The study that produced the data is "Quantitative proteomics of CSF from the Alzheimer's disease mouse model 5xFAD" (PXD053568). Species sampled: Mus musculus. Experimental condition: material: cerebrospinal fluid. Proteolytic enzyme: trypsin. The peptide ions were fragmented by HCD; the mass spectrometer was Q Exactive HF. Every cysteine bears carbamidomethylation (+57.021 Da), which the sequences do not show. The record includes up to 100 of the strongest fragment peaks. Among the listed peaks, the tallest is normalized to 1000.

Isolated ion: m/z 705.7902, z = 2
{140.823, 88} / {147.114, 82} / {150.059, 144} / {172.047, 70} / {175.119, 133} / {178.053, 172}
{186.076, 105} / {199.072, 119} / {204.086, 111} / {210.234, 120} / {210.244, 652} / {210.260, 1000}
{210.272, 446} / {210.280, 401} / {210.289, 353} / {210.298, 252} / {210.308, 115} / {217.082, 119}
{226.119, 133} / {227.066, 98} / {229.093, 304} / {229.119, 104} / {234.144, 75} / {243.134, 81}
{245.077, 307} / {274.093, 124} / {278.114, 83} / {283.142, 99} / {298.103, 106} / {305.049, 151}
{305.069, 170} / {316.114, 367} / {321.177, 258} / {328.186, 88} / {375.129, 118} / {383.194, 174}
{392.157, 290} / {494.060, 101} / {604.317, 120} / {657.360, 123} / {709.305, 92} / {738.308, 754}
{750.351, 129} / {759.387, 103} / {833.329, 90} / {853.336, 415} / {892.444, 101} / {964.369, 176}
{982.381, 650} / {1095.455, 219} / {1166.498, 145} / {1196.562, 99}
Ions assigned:
150.059 y1
217.082 a2
227.066 b2-H2O
245.077 b2
298.103 b3-H2O
316.114 b3
738.308 y6
853.336 y7
964.369 y8-H2O
982.381 y8
1095.455 y9
1166.498 y10
Possible sequences:
1. EDALEDTRDSEM 99%
PTMs: none; Calculated monoisotopic mass: 1409.5617 Da; Precursor mass error: +3.0 ppm; Bonds covered: 6 of 11; Protein: Clusterin (Clu, Q06890); Residues: 81-92; Taxon: Mus musculus; Measured neutral mass: 1409.566 Da; Residues whose order the peaks leave open: E1-D2, T7-E11